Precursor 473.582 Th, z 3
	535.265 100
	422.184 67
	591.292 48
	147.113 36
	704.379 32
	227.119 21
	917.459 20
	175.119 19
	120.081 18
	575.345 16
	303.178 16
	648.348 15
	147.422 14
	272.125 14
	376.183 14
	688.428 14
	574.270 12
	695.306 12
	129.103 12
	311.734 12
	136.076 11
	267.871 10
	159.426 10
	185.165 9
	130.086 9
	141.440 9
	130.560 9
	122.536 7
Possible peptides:
#1 VGDVIEGTIIC[Carbamidomethyl]SR 90%
PTMs: carbamidomethylation on C11
Elemental formula: C59H103N17O21S
Monoisotopic mass: 1417.7235 Da
From protein: type I protein arginine methyltransferase (LOC113493160, A0A7E5VEU9)
Residues: 484-496
Protein's organism: Trichoplusia ni
Peaks accounted for:
* 129.103 = a2
* 175.119 = y1
* 272.125 = b3
* 422.184 = y3
* 535.265 = y4
* 648.348 = y5
* 917.459 = y8-H2O

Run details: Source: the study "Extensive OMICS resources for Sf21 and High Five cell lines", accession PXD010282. Organisms in this study: Spodoptera frugiperda and Trichoplusia ni. Sample details: strain: High Five; material: cells; extract: tryptic peptides, high pH reversed-phase prefractionated; method: MaxQuant Andromeda peak list, HCD FTMS. Digestion: trypsin. The software merged each recognised isotope cluster into one peak at charge 1.